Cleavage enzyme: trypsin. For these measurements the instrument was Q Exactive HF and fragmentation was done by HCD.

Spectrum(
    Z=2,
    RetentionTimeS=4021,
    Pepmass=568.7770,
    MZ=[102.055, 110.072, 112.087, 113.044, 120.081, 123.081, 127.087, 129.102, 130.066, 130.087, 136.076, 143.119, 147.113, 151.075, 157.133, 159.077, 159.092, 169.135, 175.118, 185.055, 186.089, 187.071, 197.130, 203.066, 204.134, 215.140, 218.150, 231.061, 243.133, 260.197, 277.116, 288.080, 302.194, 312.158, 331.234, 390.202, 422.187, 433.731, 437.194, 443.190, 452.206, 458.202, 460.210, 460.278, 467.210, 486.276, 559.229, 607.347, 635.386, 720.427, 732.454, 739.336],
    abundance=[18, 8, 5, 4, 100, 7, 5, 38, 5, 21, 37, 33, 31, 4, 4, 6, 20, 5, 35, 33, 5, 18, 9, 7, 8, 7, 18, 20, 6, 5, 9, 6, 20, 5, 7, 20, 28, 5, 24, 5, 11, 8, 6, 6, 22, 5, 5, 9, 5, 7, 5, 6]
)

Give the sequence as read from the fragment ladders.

Precursor record: m/z 568.7770 | charge 2+ | neutral mass 1135.539 Da.

y ladder from the C-terminus, baseline water + proton = 19.018:
y1 147.113: +128.095 = K
y2 218.150: +71.037 = A
y3 331.234: +113.084 = L/I
y4 460.278: +129.044 = E
y5 607.347: +147.069 = F
y6 720.427: +113.080 = L/I
Last y ion to MH+: 416.12 = a stretch that the mass alone does not identify

b series from the N-terminal end, starting value H+ (1.007):
b2 231.061: +230.054 = maybe D + D
b3 288.080: +57.019 = G

The complement of y 720.427 lies 129.05 from b 288.080: E

What the steps support is <gap 230.054>GELFELAK; they leave the rest open. Each L may be isoleucine.

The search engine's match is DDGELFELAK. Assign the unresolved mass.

Gap 230.054 -> DD (230.054)
Peptide mass: 1135.540 Da (calculated).

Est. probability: 0.99
Ions assigned: 147.113 [y1], 218.150 [y2], 331.234 [y3], 460.278 [y4], 607.347 [y5], 720.427 [y6], 231.061 [b2], 288.080 [b3], 129.102 [y1-H2O], 130.087 [y1-NH3], 203.066 [a2], 390.202 [internal ELF], 102.055 [immonium E], 120.081 [immonium F]